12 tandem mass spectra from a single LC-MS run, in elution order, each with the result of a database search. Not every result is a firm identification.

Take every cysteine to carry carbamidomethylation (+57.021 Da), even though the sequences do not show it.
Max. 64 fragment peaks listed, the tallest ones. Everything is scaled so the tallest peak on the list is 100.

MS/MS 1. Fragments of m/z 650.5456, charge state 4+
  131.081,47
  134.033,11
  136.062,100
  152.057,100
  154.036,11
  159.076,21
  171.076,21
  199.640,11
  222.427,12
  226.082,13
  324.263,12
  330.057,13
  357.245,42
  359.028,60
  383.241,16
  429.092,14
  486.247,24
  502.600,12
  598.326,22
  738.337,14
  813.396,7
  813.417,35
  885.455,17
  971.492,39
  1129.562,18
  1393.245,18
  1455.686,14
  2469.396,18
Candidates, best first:
- ASNTST[Phospho]PTKGNTETSASASQTNHVK	outside chance, 35%
- ASNTS[Phospho]TPTKGNTETSASASQTNHVK	outside chance, 15%
- ASNT[Phospho]STPTKGNTETSASASQTNHVK	outside chance, 10%
- ASNTSTPTKGNT[Phospho]ETSASASQTNHVK	outside chance, 10%
The fragments leave the site open.
Fragment ions, taking the likeliest candidate:
m/z 131.081: a2
m/z 159.076: b2
m/z 383.241: y3
m/z 486.247: y9++
m/z 598.326: y5
m/z 813.417: y7
m/z 971.492: y9
m/z 1129.562: y11

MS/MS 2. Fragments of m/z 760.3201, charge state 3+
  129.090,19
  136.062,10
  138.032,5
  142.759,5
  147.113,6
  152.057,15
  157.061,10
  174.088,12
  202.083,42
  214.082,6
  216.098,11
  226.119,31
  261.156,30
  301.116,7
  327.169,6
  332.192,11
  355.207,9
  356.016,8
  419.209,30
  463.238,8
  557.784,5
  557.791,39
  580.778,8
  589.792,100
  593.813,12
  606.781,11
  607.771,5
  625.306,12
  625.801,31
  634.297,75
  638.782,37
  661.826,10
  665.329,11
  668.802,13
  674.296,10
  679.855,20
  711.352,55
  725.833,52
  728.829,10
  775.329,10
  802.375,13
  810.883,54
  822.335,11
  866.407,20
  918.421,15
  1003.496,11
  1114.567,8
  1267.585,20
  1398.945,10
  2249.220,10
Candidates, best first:
- NSGSSQGLGGS[Phospho]PGSHSHTTMANK	secure, 99%
Share of listed intensity explained: 37%
Fragment ions:
m/z 147.113: y1
m/z 174.088: a2
m/z 202.083: b2
m/z 261.156: y2
m/z 332.192: y3
m/z 463.238: y4
m/z 634.297: y12++
m/z 665.329: y6
m/z 668.802: y13-H3PO4++
m/z 725.833: y15-H3PO4++
m/z 802.375: y7
m/z 810.883: y17-H3PO4++
m/z 918.421: y19-H3PO4++
m/z 1267.585: y12

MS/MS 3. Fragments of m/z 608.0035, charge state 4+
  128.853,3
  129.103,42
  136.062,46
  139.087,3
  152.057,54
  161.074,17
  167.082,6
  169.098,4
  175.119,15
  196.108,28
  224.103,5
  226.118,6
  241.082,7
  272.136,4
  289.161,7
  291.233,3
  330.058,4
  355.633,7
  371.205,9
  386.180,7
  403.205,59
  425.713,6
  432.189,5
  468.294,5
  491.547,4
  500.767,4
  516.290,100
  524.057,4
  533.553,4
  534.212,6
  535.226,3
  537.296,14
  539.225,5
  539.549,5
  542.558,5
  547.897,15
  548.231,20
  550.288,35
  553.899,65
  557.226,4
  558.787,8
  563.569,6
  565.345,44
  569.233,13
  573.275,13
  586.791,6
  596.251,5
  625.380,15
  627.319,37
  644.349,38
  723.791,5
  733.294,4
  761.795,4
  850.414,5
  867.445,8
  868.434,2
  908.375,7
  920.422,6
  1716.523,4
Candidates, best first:
- GMKDDKEEEEDGTGS[Phospho]PQLNNR	uncertain, 45%
- GMKDDKEEEEDGT[Phospho]GSPQLNNR	uncertain, 45%
The fragments leave the site open.
Organism: Homo sapiens
Fragment ions, taking the likeliest candidate:
m/z 161.074: a2
m/z 175.119: y1
m/z 272.136: y2-NH3
m/z 289.161: y2
m/z 371.205: y6++
m/z 386.180: y3-NH3
m/z 403.205: y3
m/z 432.189: b4
m/z 516.290: y4
m/z 596.251: b10++
m/z 627.319: y5-NH3
m/z 644.349: y5
m/z 723.791: b13-H2O++
m/z 867.445: y8-H3PO4
m/z 908.375: b17-H3PO4++

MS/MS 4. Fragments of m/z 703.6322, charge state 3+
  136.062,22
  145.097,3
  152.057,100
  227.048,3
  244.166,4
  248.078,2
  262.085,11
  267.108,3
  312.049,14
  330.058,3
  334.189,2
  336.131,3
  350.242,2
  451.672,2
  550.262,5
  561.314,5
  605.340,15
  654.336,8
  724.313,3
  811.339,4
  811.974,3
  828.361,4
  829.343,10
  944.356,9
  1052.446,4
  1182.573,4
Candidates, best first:
- TCPVHESPSGIDTSETS[Phospho]PK	uncertain, 60%
- TCPVHESPSGIDTS[Phospho]ETSPK	outside chance, 10%
- TCPVHESPSGIDTSET[Phospho]SPK	outside chance, 10%
- TCPVHESPSGIDT[Phospho]SETSPK	outside chance, 5%
The fragments leave the site open.
Organism: Homo sapiens
Fragment ions, taking the likeliest candidate:
m/z 244.166: y2
m/z 262.085: b2
m/z 724.313: b6
m/z 811.339: b7
m/z 829.343: y7
m/z 944.356: y8
m/z 1052.446: b10

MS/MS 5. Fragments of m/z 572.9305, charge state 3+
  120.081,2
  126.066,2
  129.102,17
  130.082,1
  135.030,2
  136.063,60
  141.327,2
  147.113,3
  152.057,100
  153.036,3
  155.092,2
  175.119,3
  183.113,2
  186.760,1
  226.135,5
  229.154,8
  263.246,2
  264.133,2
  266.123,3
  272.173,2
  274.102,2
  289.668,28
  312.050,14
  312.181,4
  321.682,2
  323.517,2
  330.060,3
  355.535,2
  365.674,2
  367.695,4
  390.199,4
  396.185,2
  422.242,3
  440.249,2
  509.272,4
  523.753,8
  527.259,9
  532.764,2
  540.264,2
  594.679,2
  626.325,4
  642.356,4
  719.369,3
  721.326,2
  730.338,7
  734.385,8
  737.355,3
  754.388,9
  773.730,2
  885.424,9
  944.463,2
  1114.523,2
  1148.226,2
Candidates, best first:
- [Gln->pyro-Glu]-QSKLS[Phospho]PQMQVHQDK	secure, 98%
Share of listed intensity explained: 21% | Organism: Homo sapiens
Fragment ions:
m/z 129.102: y1-H2O
m/z 147.113: y1
m/z 264.133: y4++
m/z 367.695: b7-H3PO4++
m/z 390.199: y3
m/z 422.242: b4-H2O
m/z 440.249: b4
m/z 509.272: b5-H3PO4
m/z 527.259: y4
m/z 626.325: y5
m/z 734.385: b7-H3PO4
m/z 737.355: y6-NH3
m/z 754.388: y6
m/z 885.424: y7

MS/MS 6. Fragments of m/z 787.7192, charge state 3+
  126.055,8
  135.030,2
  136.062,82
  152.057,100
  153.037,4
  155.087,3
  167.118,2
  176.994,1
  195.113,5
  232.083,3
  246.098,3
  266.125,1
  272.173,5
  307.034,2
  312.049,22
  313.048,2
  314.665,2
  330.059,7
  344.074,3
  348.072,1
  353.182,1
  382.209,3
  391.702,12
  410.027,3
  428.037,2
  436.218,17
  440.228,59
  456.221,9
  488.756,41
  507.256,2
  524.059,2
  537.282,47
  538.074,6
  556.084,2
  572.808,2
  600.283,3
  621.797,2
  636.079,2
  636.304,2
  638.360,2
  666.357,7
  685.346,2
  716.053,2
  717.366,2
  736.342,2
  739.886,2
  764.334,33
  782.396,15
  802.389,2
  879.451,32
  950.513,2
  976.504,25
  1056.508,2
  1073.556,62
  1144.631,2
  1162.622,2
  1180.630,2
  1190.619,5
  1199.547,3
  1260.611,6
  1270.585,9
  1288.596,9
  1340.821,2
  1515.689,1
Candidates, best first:
- T[Phospho]RSEPLPPSATAPPPPGPMQPR	uncertain, 50%
- TRS[Phospho]EPLPPSATAPPPPGPMQPR	uncertain, 50%
The fragments leave the site open.
Organism: Homo sapiens
Fragment ions, taking the likeliest candidate:
m/z 167.118: int. PP-CO
m/z 195.113: int. PP
m/z 272.173: y2
m/z 314.665: y5++
m/z 353.182: int. PPSA
m/z 382.209: b7-H3PO4++
m/z 391.702: y7++
m/z 440.228: y8++
m/z 456.221: b4-H3PO4
m/z 488.756: y9++
m/z 537.282: y10++
m/z 600.283: b11-H2O++
m/z 666.357: b6-H3PO4
m/z 685.346: y6
m/z 736.342: a6
m/z 764.334: b6
m/z 782.396: y7
m/z 879.451: y8
m/z 976.504: y9
m/z 1073.556: y10
m/z 1190.619: b12-H3PO4
m/z 1199.547: b11-H2O
m/z 1270.585: b12-H2O
m/z 1288.596: b12

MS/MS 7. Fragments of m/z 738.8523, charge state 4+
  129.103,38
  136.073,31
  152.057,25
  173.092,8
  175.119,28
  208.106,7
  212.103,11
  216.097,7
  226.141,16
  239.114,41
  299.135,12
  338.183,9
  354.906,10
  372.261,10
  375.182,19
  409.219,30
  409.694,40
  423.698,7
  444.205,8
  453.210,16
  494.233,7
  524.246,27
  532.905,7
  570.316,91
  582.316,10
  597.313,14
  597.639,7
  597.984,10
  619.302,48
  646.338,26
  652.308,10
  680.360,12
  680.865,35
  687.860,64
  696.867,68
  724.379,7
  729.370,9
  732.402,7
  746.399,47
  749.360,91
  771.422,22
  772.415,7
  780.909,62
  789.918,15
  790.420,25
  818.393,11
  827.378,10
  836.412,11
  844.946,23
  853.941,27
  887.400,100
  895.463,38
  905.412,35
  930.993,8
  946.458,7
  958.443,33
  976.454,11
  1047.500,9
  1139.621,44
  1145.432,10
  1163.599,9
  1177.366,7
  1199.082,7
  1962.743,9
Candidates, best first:
- KNQTALDALHAQTVSQTAASS[Phospho]PQDAYR	secure, 98%
Share of listed intensity explained: 52% | Organism: Homo sapiens
Fragment ions:
m/z 136.073: immonium Y
m/z 173.092: int. TA
m/z 175.119: y1
m/z 216.097: int. SQ
m/z 338.183: y2
m/z 375.182: y6++
m/z 409.219: y3
m/z 409.694: y7-H3PO4++
m/z 453.210: y8-H3PO4++
m/z 524.246: y4
m/z 582.316: b11++
m/z 646.338: b12++
m/z 652.308: y5
m/z 687.860: b13-H2O++
m/z 696.867: b13++
m/z 746.399: b14++
m/z 749.360: y6
m/z 780.909: b15-H2O++
m/z 789.918: b15++
m/z 790.420: b15++ isotope
m/z 844.946: b16-H2O++
m/z 853.941: b16++
m/z 895.463: b17-H2O++
m/z 905.412: y8-H3PO4
m/z 930.993: b18-H2O++
m/z 976.454: y9-H3PO4
m/z 1047.500: y10-H3PO4

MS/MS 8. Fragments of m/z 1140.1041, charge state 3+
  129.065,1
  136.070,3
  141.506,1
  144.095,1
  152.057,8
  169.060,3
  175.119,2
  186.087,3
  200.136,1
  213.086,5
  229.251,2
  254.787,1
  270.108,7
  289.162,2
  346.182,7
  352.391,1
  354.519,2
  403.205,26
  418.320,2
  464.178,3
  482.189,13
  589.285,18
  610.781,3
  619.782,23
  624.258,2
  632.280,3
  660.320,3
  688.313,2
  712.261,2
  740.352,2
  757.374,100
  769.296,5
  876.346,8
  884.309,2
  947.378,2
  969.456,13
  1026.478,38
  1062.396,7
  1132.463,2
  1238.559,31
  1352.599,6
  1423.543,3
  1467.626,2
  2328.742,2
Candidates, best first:
- GQPGPNHEEDADS[Phospho]YENMDNPDGPDPAWGGGGR	favoured, 80%
- GQPGPNHEEDADSY[Phospho]ENMDNPDGPDPAWGGGGR	outside chance, 20%
The fragments leave the site open.
Organism: Homo sapiens
Fragment ions, taking the likeliest candidate:
m/z 169.060: b2-NH3
m/z 175.119: y1
m/z 186.087: b2
m/z 213.086: int. PD
m/z 270.108: int. PDG
m/z 289.162: y3
m/z 346.182: y4
m/z 403.205: y5
m/z 482.189: int. PDGPD
m/z 589.285: y6
m/z 610.781: y13-H2O++
m/z 619.782: y13++
m/z 632.280: int. PGPNHE
m/z 660.320: y7
m/z 688.313: b7
m/z 740.352: y8-NH3
m/z 757.374: y8
m/z 969.456: y10
m/z 1026.478: y11
m/z 1132.463: b11
m/z 1238.559: y13
m/z 1352.599: y14
m/z 1467.626: y15

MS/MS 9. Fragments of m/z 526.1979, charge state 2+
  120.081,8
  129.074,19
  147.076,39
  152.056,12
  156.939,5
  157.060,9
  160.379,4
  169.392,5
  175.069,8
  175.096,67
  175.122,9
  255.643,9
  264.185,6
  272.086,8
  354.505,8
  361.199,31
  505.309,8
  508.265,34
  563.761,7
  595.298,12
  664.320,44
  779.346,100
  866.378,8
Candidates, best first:
- SSDS[Phospho]SFWR	probable, 95%
Share of listed intensity explained: 68% | Organism: Homo sapiens
Fragment ions:
m/z 120.081: immonium F
m/z 147.076: a2
m/z 157.060: b2-H2O
m/z 175.069: b2
m/z 175.122: y1
m/z 272.086: b3-H2O
m/z 361.199: y2
m/z 508.265: y3
m/z 595.298: y4
m/z 664.320: y5-H3PO4
m/z 779.346: y6-H3PO4
m/z 866.378: y7-H3PO4

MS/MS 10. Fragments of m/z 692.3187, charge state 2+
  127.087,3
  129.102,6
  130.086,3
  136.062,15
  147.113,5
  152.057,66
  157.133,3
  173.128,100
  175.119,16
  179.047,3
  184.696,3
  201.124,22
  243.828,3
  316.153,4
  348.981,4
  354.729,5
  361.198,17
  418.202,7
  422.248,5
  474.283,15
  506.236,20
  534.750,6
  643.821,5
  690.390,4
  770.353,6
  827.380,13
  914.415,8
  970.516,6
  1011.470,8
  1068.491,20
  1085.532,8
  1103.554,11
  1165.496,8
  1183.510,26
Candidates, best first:
- SIDGKDAVHS[Phospho]FK	probable, 90%
Share of listed intensity explained: 54% | Organism: Homo sapiens
Fragment ions:
m/z 129.102: y1-H2O
m/z 130.086: y1-NH3
m/z 147.113: y1
m/z 173.128: a2
m/z 201.124: b2
m/z 316.153: b3
m/z 506.236: y8++
m/z 534.750: y9++
m/z 970.516: y9-H3PO4
m/z 1011.470: y8
m/z 1068.491: y9
m/z 1085.532: y10-H3PO4
m/z 1165.496: y10-H2O
m/z 1183.510: y10

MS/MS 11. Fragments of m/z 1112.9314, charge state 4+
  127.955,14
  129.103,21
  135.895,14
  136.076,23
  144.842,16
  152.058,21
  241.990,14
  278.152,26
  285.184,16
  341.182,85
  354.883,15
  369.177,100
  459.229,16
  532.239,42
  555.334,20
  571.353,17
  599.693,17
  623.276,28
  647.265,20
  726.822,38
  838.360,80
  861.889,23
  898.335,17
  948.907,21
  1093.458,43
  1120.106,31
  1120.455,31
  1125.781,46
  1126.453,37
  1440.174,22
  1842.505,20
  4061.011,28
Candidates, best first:
- [Gln->pyro-Glu]-QSGLYDSQNPPTVNNCAQDRES[Phospho]PDGS[Phospho]YTEEQSQESEMK	outside chance, 10%
- [Gln->pyro-Glu]-QSGLYDS[Phospho]QNPPTVNNCAQDRES[Phospho]PDGSYTEEQSQESEMK	outside chance, 10%
- [Gln->pyro-Glu]-QSGLYDSQNPPTVNNCAQDRES[Phospho]PDGSY[Phospho]TEEQSQESEMK	outside chance, 10%
- [Gln->pyro-Glu]-QSGLYDSQNPPTVNNCAQDRES[Phospho]PDGSYT[Phospho]EEQSQESEMK	outside chance, 5%
The fragments leave the site open.
Fragment ions, taking the likeliest candidate:
m/z 129.103: y1-H2O
m/z 136.076: immonium Y
m/z 278.152: y2
m/z 341.182: a4
m/z 369.177: b4
m/z 532.239: b5
m/z 623.276: y5
m/z 647.265: b6
m/z 838.360: y7

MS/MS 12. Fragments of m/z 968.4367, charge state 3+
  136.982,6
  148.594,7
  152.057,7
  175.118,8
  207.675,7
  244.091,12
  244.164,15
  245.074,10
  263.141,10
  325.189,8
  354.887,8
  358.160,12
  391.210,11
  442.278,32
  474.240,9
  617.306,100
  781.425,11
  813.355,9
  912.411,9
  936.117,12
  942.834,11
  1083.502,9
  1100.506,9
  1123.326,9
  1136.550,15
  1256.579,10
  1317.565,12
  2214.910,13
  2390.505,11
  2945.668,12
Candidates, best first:
- EDLAYMNHIMVSVS[Phospho]PPEEHAMPIGR	favoured, 65%
- EDLAYMNHIMVS[Phospho]VSPPEEHAMPIGR	outside chance, 15%
- EDLAY[Phospho]MNHIMVSVSPPEEHAMPIGR	outside chance, 5%
The fragments leave the site open.
Organism: Homo sapiens
Fragment ions, taking the likeliest candidate:
m/z 175.118: y1
m/z 245.074: b2
m/z 358.160: b3
m/z 391.210: y7++
m/z 442.278: y4
m/z 617.306: y11++
m/z 781.425: y7
m/z 1136.550: y10

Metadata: Species sampled: Homo sapiens. Conditions of this sample: strain: Nalm-6; material: leukaemia cells isolated from co-culture; health: acute lymphoblastic leukaemia; medium: RPMI 1640 with 10% FBS; extract: phosphopeptides (TiO2 enrichment). The protease used was trypsin. For these measurements the instrument was Q Exactive.